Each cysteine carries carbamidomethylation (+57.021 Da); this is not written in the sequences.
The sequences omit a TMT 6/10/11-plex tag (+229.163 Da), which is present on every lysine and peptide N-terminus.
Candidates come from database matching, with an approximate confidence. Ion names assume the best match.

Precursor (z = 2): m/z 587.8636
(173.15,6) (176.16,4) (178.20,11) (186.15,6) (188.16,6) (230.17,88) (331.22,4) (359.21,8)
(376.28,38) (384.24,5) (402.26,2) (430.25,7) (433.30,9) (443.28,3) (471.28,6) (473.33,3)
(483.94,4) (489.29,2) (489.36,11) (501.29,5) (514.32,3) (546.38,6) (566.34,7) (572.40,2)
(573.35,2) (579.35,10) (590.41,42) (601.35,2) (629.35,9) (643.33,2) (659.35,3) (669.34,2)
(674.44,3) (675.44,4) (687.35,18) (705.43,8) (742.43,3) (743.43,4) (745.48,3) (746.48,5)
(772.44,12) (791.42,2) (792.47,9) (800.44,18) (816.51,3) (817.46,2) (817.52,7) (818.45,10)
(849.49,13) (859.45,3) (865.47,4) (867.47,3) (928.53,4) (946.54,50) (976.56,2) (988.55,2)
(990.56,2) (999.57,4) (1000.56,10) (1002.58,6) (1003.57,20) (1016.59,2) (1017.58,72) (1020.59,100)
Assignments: 230.17 whole tag | 376.28 y1 | 579.35 precursor-NH3++ | 629.35 b4 | 433.30 y2 | 359.21 b1 | 430.25 b2 | 546.38 y3 | 501.29 b3 | 331.22 a1 | 816.51 y6 | 674.44 y4 | 745.48 y5 | 742.43 b5 | 402.26 a2 | 601.35 a4
Putative IDs:
* EAAQLGK | 99%
Chemical formula: C46[13C]8H93N11[15N]2O15 | Calculated monoisotopic mass: 1173.7123 Da | Mass error: +0.3 ppm | Matched intensity: 28% | Backbone bonds with an ion: 6 of 6 | Protein match: Thioredoxin reductase 2, mitochondrial (Txnrd2, Q9JLT4) | Organism: Mus musculus | Measured neutral mass: 1173.713 Da | Order taken from the database: none

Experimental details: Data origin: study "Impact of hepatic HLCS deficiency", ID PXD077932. The biological material was derived from Mus musculus. Sample conditions: run type: fraction series; material: liver; genotype: Hlcs floxed; time: 24 h fasted; tmt mix: eGFP-injected control and iCre-injected Hlcs liver knockout; fraction: 13. The proteins had been digested by trypsin. Fragment spectra were generated by HCD and measured on Orbitrap Fusion Lumos.